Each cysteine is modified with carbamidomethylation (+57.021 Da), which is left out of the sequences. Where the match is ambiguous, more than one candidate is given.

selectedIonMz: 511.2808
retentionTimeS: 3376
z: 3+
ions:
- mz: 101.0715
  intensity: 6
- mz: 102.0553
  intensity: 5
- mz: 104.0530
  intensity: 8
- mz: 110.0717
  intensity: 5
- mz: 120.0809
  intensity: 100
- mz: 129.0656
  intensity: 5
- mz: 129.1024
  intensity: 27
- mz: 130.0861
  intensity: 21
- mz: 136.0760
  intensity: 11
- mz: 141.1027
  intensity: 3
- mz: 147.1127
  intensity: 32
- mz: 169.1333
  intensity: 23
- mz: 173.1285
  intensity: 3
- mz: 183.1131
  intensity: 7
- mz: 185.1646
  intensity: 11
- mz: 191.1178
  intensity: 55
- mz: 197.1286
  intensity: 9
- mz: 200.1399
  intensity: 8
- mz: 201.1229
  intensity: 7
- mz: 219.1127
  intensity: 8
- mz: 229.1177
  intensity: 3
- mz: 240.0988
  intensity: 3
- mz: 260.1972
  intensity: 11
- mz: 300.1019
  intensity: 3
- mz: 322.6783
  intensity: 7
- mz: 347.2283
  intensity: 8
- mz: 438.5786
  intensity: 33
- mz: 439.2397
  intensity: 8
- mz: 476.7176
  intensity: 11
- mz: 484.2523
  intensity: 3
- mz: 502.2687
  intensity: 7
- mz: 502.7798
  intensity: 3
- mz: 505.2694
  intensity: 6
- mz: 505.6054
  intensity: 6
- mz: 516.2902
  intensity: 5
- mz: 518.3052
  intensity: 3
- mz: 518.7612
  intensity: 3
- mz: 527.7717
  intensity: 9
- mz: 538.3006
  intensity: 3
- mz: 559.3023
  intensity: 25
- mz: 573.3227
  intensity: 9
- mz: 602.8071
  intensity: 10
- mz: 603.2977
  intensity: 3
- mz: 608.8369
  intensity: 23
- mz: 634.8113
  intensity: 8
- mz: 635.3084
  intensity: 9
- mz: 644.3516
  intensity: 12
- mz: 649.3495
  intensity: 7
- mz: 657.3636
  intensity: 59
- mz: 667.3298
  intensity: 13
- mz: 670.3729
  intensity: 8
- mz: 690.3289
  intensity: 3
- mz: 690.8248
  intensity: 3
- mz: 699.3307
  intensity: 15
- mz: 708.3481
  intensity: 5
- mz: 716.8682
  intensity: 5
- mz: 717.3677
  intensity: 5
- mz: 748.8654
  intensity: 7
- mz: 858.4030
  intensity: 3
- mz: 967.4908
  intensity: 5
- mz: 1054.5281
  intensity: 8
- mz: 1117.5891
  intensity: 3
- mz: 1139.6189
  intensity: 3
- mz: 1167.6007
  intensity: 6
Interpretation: AFPVYRQPPESLK
Probability correct: 99%
Formula: C72H110N18O19; Theoretical neutral mass: 1530.8195 Da; Mass error: +0.7 ppm; Intensity explained: 71%; Bond coverage: 8 of 12; Protein: NADH dehydrogenase [ubiquinone] iron-sulfur protein 3, mitochondrial (NDUFS3, O75489); Residues: 241-253; Taxon: Homo sapiens; Order not fixed by the main ion series: A1-F2, Y5-Q7, P9-E10
Fragment ions: 101.0715 = imm Q, 102.0553 = imm E, 120.0809 = imm F, 129.1024 = y1-H2O, 130.0861 = y1-NH3, 136.0760 = imm Y, 147.1127 = y1, 169.1333 = internal-PV-CO, 173.1285 = internal-SL-CO, 183.1131 = internal-SL-H2O, 191.1178 = a2, 197.1286 = internal-PV, 201.1229 = internal-SL, 219.1127 = b2, 260.1972 = y2, 347.2283 = y3, 438.5786 = y11³⁺, 505.6054 = parent-NH3³⁺, 516.2902 = internal-PVYR, 559.3023 = y9²⁺, 573.3227 = y5, 608.8369 = y10²⁺, 644.3516 = internal-PVYRQ, 657.3636 = y11²⁺, 670.3729 = y6, 717.3677 = b6-NH3, 1117.5891 = y9, 1167.6007 = b10-H2O

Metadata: This sample is of Homo sapiens origin. Sample conditions: method: Q Exactive, LC-MS/MS. Fragmentation used: HCD.